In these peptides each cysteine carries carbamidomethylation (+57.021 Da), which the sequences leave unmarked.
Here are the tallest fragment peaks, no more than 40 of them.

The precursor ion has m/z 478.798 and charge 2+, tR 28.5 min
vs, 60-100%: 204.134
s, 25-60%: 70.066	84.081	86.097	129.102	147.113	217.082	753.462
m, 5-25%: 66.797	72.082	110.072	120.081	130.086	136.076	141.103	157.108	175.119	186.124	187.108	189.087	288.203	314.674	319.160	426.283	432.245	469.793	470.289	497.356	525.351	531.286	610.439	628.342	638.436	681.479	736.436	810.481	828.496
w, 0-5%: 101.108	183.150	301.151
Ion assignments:
| m/z | ion |
|---|---|
| 147.11 | y1 |
| 204.13 | y2 |
| 319.16 | y3 |
| 432.25 | y4 |
| 426.28 | b4 |
| 525.35 | b5 |
| 638.44 | b6 |
| 753.46 | b7 |
| 810.48 | b8 |
| 129.10 | y1-H2O |
| 130.09 | y1-NH3 |
| 186.12 | y2-H2O |
| 187.11 | y2-NH3 |
| 301.15 | y3-H2O |
| 736.44 | b7-NH3 |
| 497.36 | a5 |
| 610.44 | a6 |
| 469.79 | prec-H2O^2+ |
| 470.29 | prec-NH3^2+ |
| 72.08 | imm. V |
| 84.08 | imm. K-NH3 |
| 86.10 | imm. L/I |
| 101.11 | imm. K |
What it could be:
1. RLVGVLDGK (confidence 99%)
Formula: C42H77N13O12; Theoretical neutral mass: 955.5815 Da; Backbone bonds with an ion: 5 of 8; From protein: Glutathione S-transferase domain protein (MXAN_0864, Q1DDZ8); Position in protein: 138-146; Order not fixed by the main ion series: R1-G4

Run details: organism=Myxococcus xanthus DK 1622. The sample: strain: DK1622 derivative. Protein digestion was performed with trypsin. The instrument in this experiment was Q Exactive.